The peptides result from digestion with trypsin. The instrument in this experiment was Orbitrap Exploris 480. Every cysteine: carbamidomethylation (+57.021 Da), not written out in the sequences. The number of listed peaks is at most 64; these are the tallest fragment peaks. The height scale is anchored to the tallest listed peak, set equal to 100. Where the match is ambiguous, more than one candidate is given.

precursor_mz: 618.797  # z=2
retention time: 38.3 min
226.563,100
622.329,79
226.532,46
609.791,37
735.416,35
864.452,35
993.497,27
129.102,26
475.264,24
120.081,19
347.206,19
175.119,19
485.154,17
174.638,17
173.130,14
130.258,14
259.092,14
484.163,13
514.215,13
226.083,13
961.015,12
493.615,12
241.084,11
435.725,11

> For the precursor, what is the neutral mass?
Neutral mass: 1235.579 Da; formula: (m/z − 1.00728) × 2.

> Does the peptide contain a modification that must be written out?
Modifications to report: none.

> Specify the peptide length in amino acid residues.
Number of residues: 10.

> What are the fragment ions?
imm. F	120.081
y1	175.119
b2-18	226.083
EE-18 internal	241.084
EE internal	259.092
y3	347.206
y4	475.264
b4-18	484.163
b4-17	485.154
precursor-18^2	609.791
y5	622.329
y6	735.416
y7	864.452
y8	993.497

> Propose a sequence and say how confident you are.
QDEEIFQTAR
Confidence: firm, 99%
Other possibilities: none in contention

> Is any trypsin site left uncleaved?
No site was missed.

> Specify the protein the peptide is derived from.
Heme peroxidase (FOMPIDRAFT_1052690, S8DVE2, Fomitopsis schrenkii), residues 326 to 335 (not unique: other genes encoding it, 1).